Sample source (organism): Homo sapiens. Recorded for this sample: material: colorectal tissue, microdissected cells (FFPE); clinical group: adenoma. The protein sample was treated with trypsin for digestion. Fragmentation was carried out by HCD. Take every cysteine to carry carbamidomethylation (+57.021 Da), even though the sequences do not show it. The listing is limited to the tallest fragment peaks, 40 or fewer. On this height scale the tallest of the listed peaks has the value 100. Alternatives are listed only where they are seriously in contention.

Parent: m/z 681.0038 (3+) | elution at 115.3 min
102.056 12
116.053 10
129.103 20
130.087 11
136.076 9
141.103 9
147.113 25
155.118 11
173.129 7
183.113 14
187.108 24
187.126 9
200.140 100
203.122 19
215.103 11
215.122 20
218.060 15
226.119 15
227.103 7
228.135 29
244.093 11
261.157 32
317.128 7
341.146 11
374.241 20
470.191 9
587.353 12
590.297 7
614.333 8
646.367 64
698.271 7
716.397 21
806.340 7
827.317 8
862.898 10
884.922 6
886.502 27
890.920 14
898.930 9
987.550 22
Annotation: 200.140 [a2]; 261.157 [y2]; 228.135 [b2]; 886.502 [y8]; 147.113 [y1]; 987.550 [y9]; 716.397 [y6]; 374.241 [y3]; 129.103 [y1-H2O]; 102.056 [immonium E]; 587.353 [y5]; 130.087 [y1-NH3]; 341.146 [internal PEN]; 244.093 [internal EN]; 470.191 [internal PENE]; 227.103 [internal PE]
Call: NLPENENNETGLENVINK
Reliability: 90%
Formula: C84H137N25O34
Error: +6.7 ppm
Share of listed intensity explained: 53%
Backbone bonds with an ion: 8 of 17
Source protein: E3 ubiquitin-protein ligase UBR1 (UBR1, Q8IWV7)
Residues: 789-806